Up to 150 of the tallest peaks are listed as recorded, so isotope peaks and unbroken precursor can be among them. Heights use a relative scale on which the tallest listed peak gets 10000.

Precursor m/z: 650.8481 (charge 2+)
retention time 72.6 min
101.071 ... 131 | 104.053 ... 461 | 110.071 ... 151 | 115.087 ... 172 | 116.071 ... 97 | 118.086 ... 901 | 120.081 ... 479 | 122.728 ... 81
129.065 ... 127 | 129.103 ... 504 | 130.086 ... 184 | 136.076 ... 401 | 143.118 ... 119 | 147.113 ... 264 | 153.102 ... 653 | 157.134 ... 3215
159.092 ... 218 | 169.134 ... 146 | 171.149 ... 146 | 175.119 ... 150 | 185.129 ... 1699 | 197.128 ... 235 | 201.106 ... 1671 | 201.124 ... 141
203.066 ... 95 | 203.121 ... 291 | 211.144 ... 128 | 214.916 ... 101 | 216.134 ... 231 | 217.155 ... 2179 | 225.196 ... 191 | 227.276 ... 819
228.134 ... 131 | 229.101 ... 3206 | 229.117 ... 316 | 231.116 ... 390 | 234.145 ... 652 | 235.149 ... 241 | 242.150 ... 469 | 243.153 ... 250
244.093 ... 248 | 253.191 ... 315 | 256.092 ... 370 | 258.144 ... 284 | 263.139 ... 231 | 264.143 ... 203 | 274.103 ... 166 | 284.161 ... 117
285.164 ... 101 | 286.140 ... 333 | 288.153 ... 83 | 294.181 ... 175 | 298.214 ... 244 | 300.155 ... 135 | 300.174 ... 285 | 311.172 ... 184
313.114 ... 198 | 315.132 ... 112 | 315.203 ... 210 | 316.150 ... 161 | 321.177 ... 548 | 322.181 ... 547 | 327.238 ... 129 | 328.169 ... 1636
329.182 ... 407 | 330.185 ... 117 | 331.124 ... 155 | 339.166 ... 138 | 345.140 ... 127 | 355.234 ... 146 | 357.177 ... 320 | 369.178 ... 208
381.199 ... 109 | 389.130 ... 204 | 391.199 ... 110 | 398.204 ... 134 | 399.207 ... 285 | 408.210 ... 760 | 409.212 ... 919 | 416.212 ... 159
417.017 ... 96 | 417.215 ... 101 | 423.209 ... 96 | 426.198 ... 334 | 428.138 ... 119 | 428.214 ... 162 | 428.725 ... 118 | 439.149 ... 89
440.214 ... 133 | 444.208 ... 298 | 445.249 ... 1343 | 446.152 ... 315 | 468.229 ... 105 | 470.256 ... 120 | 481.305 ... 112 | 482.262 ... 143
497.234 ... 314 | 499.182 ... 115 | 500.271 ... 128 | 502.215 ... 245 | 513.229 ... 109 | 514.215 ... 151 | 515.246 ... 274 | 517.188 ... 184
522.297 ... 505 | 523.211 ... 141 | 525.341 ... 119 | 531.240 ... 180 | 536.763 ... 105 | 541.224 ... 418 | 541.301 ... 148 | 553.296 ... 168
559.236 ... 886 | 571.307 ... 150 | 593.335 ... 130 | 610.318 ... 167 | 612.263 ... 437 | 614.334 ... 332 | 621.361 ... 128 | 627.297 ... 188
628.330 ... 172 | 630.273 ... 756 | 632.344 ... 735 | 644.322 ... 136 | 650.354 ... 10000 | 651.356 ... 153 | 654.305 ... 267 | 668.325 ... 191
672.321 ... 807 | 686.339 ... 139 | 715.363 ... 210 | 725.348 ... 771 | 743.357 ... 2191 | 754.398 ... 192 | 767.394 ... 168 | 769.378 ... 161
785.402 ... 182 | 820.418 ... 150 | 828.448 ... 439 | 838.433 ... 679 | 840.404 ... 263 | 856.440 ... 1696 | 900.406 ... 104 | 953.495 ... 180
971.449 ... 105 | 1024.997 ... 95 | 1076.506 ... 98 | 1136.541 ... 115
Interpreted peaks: [(118.086, "y1"), (217.155, "y2"), (445.249, "y4"), (185.129, "b2"), (298.214, "b3"), (500.271, "b5"), (571.307, "b6"), (686.339, "b7"), (743.357, "b8"), (856.440, "b9"), (953.495, "b10"), (330.185, "y3-H2O"), (482.262, "b5-H2O"), (553.296, "b6-H2O"), (668.325, "b7-H2O"), (725.348, "b8-H2O"), (838.433, "b9-H2O"), (157.134, "a2"), (715.363, "a8"), (828.448, "a9"), (244.093, "internal ADG"), (256.092, "internal DSA-H2O"), (274.103, "internal DSA"), (286.140, "internal DGL"), (316.150, "internal IDS"), (328.169, "internal PMV"), (331.124, "internal SADG"), (357.177, "internal ADGL"), (389.130, "internal DSAD"), (399.207, "internal GLPM"), (104.053, "imm M")]
Sequence: AIIDSADGLPMVV
Reliability: firm
Alternatives: nothing close
Modified residues: none | Elemental formula: C57H97N13O19S | Theoretical neutral mass: 1299.6744 Da | Error: +5.5 ppm | Matched intensity: 33% | Bonds covered: 10 of 12 | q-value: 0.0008 | Observed mass: 1299.682 Da | Peptide ends: one end was not made by the enzyme | Residues whose order the peaks leave open: A1-I2, D4-S5

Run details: The protein sample was treated with trypsin for digestion. The method of fragmentation was HCD.